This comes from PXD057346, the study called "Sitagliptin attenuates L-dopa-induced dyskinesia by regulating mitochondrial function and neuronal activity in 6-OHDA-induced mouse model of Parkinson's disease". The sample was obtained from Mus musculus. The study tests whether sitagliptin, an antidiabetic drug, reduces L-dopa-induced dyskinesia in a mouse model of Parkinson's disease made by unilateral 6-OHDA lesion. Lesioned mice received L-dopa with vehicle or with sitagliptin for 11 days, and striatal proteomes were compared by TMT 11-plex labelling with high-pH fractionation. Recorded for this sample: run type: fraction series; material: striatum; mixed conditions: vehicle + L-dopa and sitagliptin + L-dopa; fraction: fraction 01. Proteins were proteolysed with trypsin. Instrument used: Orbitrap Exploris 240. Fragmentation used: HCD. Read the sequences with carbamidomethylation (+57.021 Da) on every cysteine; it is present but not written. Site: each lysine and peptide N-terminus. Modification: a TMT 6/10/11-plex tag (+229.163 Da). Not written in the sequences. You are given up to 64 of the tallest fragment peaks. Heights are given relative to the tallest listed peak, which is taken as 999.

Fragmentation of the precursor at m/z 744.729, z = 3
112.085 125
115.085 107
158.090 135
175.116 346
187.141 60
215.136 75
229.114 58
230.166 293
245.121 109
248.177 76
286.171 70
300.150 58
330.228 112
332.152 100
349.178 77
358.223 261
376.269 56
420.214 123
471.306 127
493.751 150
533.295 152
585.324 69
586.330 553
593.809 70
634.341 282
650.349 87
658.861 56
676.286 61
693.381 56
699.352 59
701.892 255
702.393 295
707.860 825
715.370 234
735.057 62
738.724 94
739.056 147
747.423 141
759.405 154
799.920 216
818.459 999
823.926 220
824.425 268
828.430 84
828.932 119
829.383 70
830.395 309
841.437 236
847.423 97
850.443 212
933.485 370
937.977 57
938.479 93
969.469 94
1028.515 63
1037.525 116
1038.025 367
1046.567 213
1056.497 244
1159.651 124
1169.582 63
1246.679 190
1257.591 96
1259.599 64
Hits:
1. QLDEDRSLLDALTLASSR	99%
Chemical formula: C91[13C]4H163N26[15N]O34
Calculated mass: 2231.1960 Da
Intensity explained: 86%
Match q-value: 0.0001
From protein: ATP-sensitive inward rectifier potassium channel 11 (Kcnj11, Q61743)
Location: 348-365
Protein's organism: Mus musculus
Order taken from the database: none
Fragment annotation: Imm-R-17 (112.085), y1-17 (158.090), y1 (175.116), internal-LT-28 (187.141), internal-LT (215.136), internal-LD (229.114), whole tag (230.166), y2-17 (245.121), internal-ALT (286.171), internal-LDA (300.150), a1 (330.228), y3-17 (332.152), y3 (349.178), b1 (358.223), y4 (420.214), b2 (471.306), b6(2+) (493.751), y5 (533.295), b3 (586.330), b8(2+) (593.809), y6 (634.341), b9(2+) (650.349), y13-17(2+) (693.381), b10-17(2+) (699.352), y13(2+) (701.892), y13(2+) 13C (702.393), b10(2+) (707.860), b4 (715.370), parent-18(3+) (738.724), parent-17(3+) (739.056), y7 (747.423), y14(2+) (759.405), b12(2+) (799.920), y8 (818.459), y15(2+) (823.926), y15(2+) 13C (824.425), b5 (830.395), b13-18(2+) (841.437), b13(2+) (850.443), y9 (933.485), y17(2+) (937.977), y17(2+) 13C (938.479), b6-17 (969.469), y10 (1046.567), b7-17 (1056.497), y11 (1159.651), b8-17 (1169.582), y12 (1246.679)